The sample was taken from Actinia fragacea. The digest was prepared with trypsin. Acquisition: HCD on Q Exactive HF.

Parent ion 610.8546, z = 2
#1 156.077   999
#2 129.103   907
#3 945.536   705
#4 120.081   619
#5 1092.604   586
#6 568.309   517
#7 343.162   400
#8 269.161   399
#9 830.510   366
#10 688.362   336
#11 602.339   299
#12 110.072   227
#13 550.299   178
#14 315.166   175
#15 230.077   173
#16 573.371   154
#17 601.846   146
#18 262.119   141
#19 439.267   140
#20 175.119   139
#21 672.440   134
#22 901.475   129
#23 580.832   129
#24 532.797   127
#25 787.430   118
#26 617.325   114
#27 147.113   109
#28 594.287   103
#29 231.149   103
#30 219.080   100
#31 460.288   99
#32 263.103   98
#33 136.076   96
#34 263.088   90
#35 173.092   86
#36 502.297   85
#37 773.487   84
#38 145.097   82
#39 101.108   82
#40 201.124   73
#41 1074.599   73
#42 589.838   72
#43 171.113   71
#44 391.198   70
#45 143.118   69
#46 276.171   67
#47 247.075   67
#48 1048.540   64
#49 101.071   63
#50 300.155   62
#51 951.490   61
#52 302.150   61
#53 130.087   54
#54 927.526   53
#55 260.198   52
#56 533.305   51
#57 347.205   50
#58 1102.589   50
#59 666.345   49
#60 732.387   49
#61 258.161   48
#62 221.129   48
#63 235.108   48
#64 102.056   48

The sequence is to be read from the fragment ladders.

Precursor record: m/z 610.8546 | charge 2+ | neutral mass 1219.695 Da.

y series, C-terminal residue first, counted from water plus a proton (19.018):
y1 175.119: +156.101 = R
y3 347.205: +172.086 = a gap that fits A + T (order open)
y4 460.288: +113.083 = L/I
y5 573.371: +113.083 = L/I
y6 672.440: +99.069 = V
y7 773.487: +101.047 = T
y8 830.510: +57.023 = G
y9 945.536: +115.026 = D
y10 1092.604: +147.068 = F
Subtract the last y ion from the whole peptide (MH+): 128.10 = K

b ladder (N-terminus first), start = proton (1.007):
b2 276.171: +275.164 = a gap that fits F + K (order open)
b3 391.198: +115.027 = D

These singly charged ions give only part of the sequence: KFDGTVLL[172.086 Da]R. L is written for L/I.

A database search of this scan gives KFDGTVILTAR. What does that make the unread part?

- TA: calculated 172.085, observed 172.086
Whole peptide: calculated 1219.692 Da, measured 1219.695.

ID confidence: almost certain
Matched peaks: {"101.108": "a1", "120.081": "imm. F", "175.119": "y1", "258.161": "b2-H2O", "276.171": "b2", "347.205": "y3", "391.198": "b3", "460.288": "y4", "573.371": "y5", "601.846": "prec-H2O^2+", "602.339": "prec-NH3^2+", "672.440": "y6", "773.487": "y7", "830.510": "y8", "927.526": "y9-H2O", "945.536": "y9", "1074.599": "y10-H2O", "1092.604": "y10"}